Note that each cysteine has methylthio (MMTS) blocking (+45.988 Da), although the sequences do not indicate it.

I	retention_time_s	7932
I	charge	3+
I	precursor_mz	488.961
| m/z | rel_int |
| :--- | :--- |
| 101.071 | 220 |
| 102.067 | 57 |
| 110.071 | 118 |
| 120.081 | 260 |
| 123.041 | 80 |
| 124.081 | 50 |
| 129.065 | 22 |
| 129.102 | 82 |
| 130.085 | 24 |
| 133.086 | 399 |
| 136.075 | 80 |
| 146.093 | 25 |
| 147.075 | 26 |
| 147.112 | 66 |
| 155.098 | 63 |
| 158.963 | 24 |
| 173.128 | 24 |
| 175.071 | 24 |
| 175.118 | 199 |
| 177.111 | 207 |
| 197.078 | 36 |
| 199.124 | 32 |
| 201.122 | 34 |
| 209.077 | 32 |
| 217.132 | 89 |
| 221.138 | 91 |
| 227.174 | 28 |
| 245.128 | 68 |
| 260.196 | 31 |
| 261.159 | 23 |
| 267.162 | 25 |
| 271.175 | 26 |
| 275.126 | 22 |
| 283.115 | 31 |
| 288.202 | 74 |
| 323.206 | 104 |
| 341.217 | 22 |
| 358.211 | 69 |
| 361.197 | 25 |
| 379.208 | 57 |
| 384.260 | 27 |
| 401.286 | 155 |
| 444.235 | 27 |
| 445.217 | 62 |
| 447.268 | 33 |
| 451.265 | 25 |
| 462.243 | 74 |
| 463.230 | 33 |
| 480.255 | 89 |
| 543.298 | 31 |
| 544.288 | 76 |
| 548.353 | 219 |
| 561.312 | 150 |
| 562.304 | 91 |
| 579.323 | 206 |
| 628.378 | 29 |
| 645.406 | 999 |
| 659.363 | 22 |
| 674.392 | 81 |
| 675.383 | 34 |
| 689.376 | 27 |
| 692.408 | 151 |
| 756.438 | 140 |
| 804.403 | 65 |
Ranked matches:
1) QLHTVLQPFLLR (99%)
PTMs: none | Formula: C69H113N19O16 | Matched intensity: 66% | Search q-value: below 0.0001 | From protein: ISWI chromatin-remodeling complex ATPase ISW1 (ISW1, P38144) | Location: 400-411 | Order taken from the database: Q1-H3
Labelled peaks:
  101.07 a1
  110.07 immonium H
  120.08 immonium F
  173.13 int(TV-CO)
  175.12 y1
  201.12 int(TV)
  217.13 int(PF-CO)
  227.17 int(LL)
  245.13 int(PF)
  261.16 int(FL)
  271.18 y2-NH3
  288.20 y2
  323.21 y5^2
  341.22 int(VLQ)
  358.21 int(PFL)
  361.20 b3-H2O
  379.21 b3
  384.26 y3-NH3
  401.29 y3
  451.27 int(LHTV)
  462.24 b4-H2O
  463.23 b4-NH3
  480.26 b4
  548.35 y4
  561.31 b5-H2O
  579.32 b5
  628.38 y5-NH3
  645.41 y5
  674.39 b6-H2O
  675.38 b6-NH3
  692.41 b6
  756.44 y6-NH3

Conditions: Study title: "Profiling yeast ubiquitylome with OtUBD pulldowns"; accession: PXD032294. The material is from Saccharomyces cerevisiae. Experimental condition: material: whole cell lysate, affinity pulldown eluate; medium: YPD; time: mid-exponential phase. Proteins were digested with trypsin. MS instrument: Q Exactive.